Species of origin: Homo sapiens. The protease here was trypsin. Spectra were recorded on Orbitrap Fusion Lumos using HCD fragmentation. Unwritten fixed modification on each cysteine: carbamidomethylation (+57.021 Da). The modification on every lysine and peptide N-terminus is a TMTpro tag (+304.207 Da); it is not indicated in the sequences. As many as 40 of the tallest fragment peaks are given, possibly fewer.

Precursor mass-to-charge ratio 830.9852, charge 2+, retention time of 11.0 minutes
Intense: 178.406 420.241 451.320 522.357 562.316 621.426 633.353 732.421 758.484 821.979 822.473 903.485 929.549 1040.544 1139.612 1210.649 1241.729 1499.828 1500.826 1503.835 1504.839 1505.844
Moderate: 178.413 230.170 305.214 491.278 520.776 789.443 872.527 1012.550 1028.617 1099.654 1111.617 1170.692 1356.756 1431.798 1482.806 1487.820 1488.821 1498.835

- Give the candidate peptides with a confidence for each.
  1. DAAAVGNHVAK: 99%

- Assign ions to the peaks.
  y1 = 451.320; y2 = 522.357; y3 = 621.426; y4 = 758.484; y5 = 872.527; y6 = 929.549; y7 = 1028.617; y8 = 1099.654; y9 = 1170.692; y10 = 1241.729; b1 = 420.241; b2 = 491.278; b3 = 562.316; b4 = 633.353; b5 = 732.421; b6 = 789.443; b7 = 903.485; b8 = 1040.544; b8 2+ = 520.776; b9 = 1139.612; b10 = 1210.649; a8 = 1012.550; a9 = 1111.617; prec-H2O 2+ = 821.979; prec-NH3 2+ = 822.473; cleaved tag = 305.214

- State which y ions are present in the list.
  y1, y2, y3, y4, y5, y6, y7, y8, y9 and y10.

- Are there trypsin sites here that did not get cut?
  The peptide contains none.